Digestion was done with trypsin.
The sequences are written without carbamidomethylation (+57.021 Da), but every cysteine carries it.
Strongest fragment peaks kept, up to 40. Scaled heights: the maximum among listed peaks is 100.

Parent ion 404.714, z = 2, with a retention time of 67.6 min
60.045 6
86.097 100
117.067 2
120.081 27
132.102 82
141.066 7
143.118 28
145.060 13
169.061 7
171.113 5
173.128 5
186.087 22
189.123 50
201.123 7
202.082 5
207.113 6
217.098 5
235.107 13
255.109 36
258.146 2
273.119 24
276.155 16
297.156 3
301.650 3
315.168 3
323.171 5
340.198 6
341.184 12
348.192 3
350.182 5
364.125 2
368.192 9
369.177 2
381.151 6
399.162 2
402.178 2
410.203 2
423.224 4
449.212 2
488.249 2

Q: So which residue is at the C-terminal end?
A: L/I, leucine or isoleucine.

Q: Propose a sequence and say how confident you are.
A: ANSLFSGL (prob. 0.99)

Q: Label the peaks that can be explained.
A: [(60.05, "Imm-S"), (86.10, "Imm-L/I"), (117.07, "internal-SG-28"), (120.08, "Imm-F"), (132.10, "y1"), (145.06, "internal-SG"), (169.06, "b2-17"), (171.11, "y2-18"), (173.13, "internal-SL-28"), (186.09, "b2"), (189.12, "y2"), (201.12, "internal-SL"), (202.08, "internal-NS"), (207.11, "internal-FS-28"), (217.10, "internal-FS-18"), (235.11, "internal-FS"), (255.11, "b3-18"), (258.15, "y3-18"), (273.12, "b3"), (276.16, "y3"), (297.16, "internal-NSL-18"), (315.17, "internal-NSL"), (348.19, "internal-SLF"), (368.19, "b4-18"), (369.18, "b4-17"), (423.22, "y4")]

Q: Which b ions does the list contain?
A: b2 and b3.

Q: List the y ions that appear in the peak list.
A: y1, y2, y3 and y4.

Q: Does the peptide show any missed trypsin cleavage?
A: No, none.

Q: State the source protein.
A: RRM domain-containing protein (SMACR_00702, A0A8S8ZWS9), residues 169 to 176.